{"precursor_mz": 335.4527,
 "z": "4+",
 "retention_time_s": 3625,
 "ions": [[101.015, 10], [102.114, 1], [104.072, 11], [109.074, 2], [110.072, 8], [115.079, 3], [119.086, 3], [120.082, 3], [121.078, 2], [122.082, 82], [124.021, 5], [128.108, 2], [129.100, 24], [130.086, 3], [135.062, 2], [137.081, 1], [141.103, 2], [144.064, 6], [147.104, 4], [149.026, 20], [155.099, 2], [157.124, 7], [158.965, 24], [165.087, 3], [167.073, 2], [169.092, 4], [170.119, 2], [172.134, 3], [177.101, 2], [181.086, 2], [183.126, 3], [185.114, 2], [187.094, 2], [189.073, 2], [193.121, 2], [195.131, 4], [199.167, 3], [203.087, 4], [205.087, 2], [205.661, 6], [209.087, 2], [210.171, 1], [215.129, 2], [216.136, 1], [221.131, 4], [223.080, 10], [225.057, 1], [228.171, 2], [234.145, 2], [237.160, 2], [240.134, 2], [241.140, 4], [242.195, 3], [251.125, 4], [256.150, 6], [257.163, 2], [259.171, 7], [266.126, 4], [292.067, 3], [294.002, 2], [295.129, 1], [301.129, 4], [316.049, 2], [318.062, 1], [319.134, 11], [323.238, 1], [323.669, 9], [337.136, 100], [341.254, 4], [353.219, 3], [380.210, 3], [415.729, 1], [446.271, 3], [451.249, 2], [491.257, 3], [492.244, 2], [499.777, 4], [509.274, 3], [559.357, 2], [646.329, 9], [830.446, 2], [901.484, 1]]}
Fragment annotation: 234.145 (y2 +SK) | 509.274 (y4 +QF) | 646.329 (y5 +H) | 323.669 (y5 2+) | 380.210 (y6 2+ +I) | 830.446 (y7 +A) | 415.729 (y7 2+) | 901.484 (y8 +A) | 451.249 (y8 2+) | 499.777 (y9 2+ +P) | 341.254 (b3 +IKV) | 129.100 (y1-H2O) | 130.086 (y1-NH3) | 216.136 (y2-H2O) | 491.257 (y4-H2O) | 492.244 (y4-NH3) | 323.238 (b3-H2O) | 110.072 (H immonium) | 120.082 (F immonium)
Putative peptide: IKVPAAIHQFSK
Chance of being right: 90%
Modifications: none; Chemical formula: C63H103N17O15; Theoretical neutral mass: 1337.7820 Da; Error: -0.2 ppm; Backbone bonds with an ion: 7 of 11; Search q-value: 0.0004; Neutral mass: 1337.782 Da; Order not shown by the fragments: I1-V3, Q9-F10, S11-K12

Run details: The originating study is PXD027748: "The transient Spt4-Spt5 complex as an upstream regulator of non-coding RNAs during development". Sampled organism(s): Paramecium tetraurelia. Digestion: trypsin. Acquisition was done on Q Exactive.